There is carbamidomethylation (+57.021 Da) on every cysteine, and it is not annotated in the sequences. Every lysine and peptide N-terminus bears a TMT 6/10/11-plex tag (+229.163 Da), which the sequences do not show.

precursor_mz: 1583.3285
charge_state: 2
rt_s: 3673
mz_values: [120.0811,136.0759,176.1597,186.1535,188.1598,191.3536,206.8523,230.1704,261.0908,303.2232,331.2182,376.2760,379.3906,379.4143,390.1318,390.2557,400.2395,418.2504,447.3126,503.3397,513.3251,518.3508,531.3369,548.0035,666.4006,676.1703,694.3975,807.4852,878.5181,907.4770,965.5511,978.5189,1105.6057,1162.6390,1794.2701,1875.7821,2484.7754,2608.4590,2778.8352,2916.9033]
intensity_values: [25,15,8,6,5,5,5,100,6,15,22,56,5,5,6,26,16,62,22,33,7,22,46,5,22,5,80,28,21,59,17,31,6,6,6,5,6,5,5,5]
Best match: TSLYLASSASAEFFADIALAP[+15.9949]M[+15.9949]EAAK
Confidence: 75%
Also possible: none of these (25%)
Observed mass: 3164.642 Da
Annotation: immonium F at 120.0811; immonium Y at 136.0759; tag ion at 230.1704; internal P[+15.9949]M[+15.9949] at 261.0908; a1 at 303.2232; b1 at 331.2182; y1 at 376.2760; internal P[+15.9949]M[+15.9949]E at 390.1318; a2 at 390.2557; b2-H2O at 400.2395; b2 at 418.2504; y2 at 447.3126; a3 at 503.3397; b3-H2O at 513.3251; y3 at 518.3508; b3 at 531.3369; a4 at 666.4006; b4 at 694.3975; b5 at 807.4852; b6 at 878.5181; y6 at 907.4770; b7 at 965.5511; y7 at 978.5189; b9-H2O at 1105.6057; y9 at 1162.6390

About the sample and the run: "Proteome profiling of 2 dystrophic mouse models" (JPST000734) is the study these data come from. Species sampled: Mus musculus. Conditions of this sample: strain: C57BL/6 background; material: tibialis anterior muscle; health: mixed: healthy and Duchenne muscular dystrophy models; time: 16 weeks of age; multiplexed genotypes: wild type, mdx, mdx52 (3 mice each); fraction: IEF fraction 30. Protease for the digest: trypsin. Acquisition details: instrument Q Exactive, fragmentation HCD.